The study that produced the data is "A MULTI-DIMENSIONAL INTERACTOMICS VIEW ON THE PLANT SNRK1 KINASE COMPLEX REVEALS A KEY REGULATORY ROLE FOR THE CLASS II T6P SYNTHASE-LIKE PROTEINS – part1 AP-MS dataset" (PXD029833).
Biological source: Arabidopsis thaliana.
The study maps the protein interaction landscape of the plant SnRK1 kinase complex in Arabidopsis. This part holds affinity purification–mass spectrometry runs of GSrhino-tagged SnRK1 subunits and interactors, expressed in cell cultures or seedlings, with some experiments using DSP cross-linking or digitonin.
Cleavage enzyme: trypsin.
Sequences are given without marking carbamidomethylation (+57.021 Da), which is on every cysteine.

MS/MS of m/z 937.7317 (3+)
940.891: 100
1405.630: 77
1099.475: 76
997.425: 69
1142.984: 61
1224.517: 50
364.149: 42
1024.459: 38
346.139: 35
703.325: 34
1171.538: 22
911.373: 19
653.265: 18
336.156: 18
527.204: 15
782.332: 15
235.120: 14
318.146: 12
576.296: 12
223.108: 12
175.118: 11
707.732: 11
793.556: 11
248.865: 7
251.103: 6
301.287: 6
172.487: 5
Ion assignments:
175.118	y(1)
782.332	y(6)
911.373	y(7)
1024.459	y(8)
1171.538	y(9)
1405.630	y(11)
703.325	y(11)^2+
940.891	y(15)^2+
997.425	y(16)^2+
1099.475	y(18)^2+
1142.984	y(19)^2+
1224.517	y(20)^2+
364.149	b(3)
527.204	b(4)
346.139	b(3)-18
653.265	b(6)-18
336.156	a(3)
223.108	int(SY-28)
235.120	int(PH)
251.103	int(SY)
Leading candidate: [Acetyl]-ASYYSGFLGCEEPHFLESCSLCR
Posterior probability: 99%
PTMs: acetylation on the N-terminus
Calculated monoisotopic mass: 2810.1775 Da
Intensity explained: 92%
Protein's organism: Arabidopsis thaliana
Observed mass: 2810.173 Da